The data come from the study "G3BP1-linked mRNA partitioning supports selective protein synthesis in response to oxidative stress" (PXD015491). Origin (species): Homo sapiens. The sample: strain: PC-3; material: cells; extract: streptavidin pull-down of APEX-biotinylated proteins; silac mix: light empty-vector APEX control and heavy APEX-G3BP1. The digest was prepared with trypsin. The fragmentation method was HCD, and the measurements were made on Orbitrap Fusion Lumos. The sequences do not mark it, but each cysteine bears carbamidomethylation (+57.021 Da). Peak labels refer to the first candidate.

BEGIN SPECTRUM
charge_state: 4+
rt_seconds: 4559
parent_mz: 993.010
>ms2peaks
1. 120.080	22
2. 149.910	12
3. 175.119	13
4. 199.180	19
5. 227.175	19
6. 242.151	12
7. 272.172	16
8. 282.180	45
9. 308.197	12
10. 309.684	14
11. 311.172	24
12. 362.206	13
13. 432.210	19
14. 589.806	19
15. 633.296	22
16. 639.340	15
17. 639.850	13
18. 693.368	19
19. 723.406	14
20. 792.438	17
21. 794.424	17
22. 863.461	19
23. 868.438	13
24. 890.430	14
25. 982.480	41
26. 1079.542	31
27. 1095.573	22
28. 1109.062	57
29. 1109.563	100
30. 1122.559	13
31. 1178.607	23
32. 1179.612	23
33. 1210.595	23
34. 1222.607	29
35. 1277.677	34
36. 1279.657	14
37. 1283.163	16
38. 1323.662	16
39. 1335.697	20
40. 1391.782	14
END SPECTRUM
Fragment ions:
  120.080 immonium F
  199.180 int. IL-CO
  227.175 int. IL
  242.151 int. LQ
  282.180 y2
  308.197 int. PPL
  311.172 b4
  633.296 b7-H2O
  863.461 b9
  868.438 y7
  982.480 y8
  1079.542 b11
  1095.573 y9
  1109.062 y19 2+
  1109.563 y19 2+ 13C
  1178.607 b12
  1179.612 b12 13C
  1210.595 y10
  1277.677 b13
  1323.662 y11
Suggested sequence: GPVGNEPLVTDVVLQSFPPLPSCEILDINDEQTLPR[Label:13C(6)15N(4)]
Posterior probability: 90%
Mods: a heavy SILAC label on R36 | Chemical formula: C169[13C]6H280N40[15N]4O58S | Intensity explained: 64% | Cleavages seen: 12 of 35 | Protein: Kinesin-like protein KIF23 (KIF23, Q02241)